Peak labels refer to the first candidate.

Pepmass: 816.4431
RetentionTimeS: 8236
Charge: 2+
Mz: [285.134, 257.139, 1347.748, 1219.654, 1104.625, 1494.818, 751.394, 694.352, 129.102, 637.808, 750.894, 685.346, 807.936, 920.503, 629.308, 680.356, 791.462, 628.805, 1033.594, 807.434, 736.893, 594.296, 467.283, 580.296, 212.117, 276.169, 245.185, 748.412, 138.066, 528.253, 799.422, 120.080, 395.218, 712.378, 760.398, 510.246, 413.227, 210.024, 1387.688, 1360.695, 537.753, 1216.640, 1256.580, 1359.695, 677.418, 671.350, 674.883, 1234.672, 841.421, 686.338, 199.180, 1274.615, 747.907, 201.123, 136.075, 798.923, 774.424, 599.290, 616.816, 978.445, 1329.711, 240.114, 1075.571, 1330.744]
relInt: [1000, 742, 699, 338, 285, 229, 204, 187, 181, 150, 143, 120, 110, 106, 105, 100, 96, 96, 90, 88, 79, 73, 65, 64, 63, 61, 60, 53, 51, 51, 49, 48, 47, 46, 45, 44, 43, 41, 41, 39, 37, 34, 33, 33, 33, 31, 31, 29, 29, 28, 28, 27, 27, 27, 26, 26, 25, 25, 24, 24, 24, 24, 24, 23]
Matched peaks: no assignments
Peptide: unknown
Measured neutral mass: 1630.872 Da

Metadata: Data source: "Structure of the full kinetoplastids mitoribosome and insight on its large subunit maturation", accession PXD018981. Species listed for the study: Leishmania tarentolae and Trypanosoma cruzi cruzi. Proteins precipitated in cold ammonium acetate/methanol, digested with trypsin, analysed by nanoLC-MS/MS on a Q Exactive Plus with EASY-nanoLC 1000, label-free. The peptides come from proteins digested with trypsin.